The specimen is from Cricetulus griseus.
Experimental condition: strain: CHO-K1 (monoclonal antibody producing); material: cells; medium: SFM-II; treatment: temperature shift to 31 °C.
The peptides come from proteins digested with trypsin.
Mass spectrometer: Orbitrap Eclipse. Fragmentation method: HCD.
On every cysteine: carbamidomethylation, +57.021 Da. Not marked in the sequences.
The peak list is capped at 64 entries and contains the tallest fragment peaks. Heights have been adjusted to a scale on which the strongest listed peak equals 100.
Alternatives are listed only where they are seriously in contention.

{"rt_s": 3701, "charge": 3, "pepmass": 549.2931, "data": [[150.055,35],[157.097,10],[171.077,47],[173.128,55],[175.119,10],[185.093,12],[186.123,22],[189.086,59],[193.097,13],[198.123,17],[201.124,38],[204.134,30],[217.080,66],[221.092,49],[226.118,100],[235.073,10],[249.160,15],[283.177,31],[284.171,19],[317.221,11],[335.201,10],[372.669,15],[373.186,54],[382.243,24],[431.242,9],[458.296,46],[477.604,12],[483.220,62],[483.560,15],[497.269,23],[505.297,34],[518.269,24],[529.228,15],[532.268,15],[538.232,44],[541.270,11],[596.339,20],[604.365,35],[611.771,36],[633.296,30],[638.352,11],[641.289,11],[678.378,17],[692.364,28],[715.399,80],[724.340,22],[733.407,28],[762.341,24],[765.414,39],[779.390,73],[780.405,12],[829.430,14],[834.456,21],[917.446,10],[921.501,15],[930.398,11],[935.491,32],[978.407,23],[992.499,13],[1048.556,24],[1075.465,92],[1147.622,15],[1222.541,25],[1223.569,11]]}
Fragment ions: 204.134: y2+; 317.221: y3+; 505.297: y5+; 604.365: y6+; 733.407: y7+; 834.456: y8+; 1048.556: y10+; 1147.622: y11+; 638.352: y12++; 715.399: y14++; 217.080: b2+; 186.123: y2-H2O+; 201.124: y4-NH3++; 189.086: a2+; 283.177: internal-PGK; 382.243: internal-PGKV; 497.269: internal-PGKVD; 596.339: internal-PGKVDV
Best candidate: TDPGKVDVTEVSTLGK
Match confidence: 0.99
Other candidates: none
Modified residues: none
Elemental formula: C70H120N18O27
Calculated mass: 1644.8570 Da
Precursor error: +0.3 ppm
Backbone bonds with an ion: 10 of 15
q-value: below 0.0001
Neutral mass: 1644.857 Da
Residues the ladder does not order: T1-D2, P3-G4, D7-V8, S12-T13, G15-K16
Probably mixed in: LSPQFPSEEDSFHK/3 at m/z 549.92, with 284.171: y2+; 431.242: y3+; 518.269: y4+; 633.296: y5+; 762.341: y6+; 1075.465: y9+; 1222.541: y10+